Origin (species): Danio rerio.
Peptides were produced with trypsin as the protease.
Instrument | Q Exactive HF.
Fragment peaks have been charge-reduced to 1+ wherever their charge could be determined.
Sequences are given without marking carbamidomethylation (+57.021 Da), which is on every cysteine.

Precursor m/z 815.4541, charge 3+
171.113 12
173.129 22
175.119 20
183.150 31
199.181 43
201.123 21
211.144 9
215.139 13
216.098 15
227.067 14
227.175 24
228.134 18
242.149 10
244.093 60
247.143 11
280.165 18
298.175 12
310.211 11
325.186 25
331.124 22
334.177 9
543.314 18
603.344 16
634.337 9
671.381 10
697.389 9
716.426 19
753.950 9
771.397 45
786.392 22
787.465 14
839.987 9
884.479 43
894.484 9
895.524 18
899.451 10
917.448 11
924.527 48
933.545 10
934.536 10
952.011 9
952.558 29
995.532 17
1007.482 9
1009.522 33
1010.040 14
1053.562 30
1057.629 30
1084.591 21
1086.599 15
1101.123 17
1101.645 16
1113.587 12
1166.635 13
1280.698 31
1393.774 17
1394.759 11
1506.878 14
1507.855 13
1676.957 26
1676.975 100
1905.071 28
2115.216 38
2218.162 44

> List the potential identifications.
#1 DQSPLNIGLLLNLEHALSVLER (confidence 0.99)

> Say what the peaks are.
int(IG) (171.113), int(LS-CO) (173.129), y1 (175.119), int(PL-CO) (183.150), int(LL-CO) (199.181), int(LS) (201.123), int(PL) (211.144), a2 (216.098), b2-NH3 (227.067), int(LL) (227.175), int(LN) (228.134), b2 (244.093), int(SPL-H2O) (280.165), int(SPL) (298.175), int(PLN) (325.186), b3 (331.124), y5 (603.344), y12^2 (697.389), y6 (716.426), y13^2 (753.950), y7 (787.465), y16^2 (895.524), y8 (924.527), y17^2 (952.558), y9 (1053.562), y19^2 (1057.629), y20^2 (1101.123), y10 (1166.635), y11 (1280.698), y12 (1393.774), y13 (1506.878), y15 (1676.975)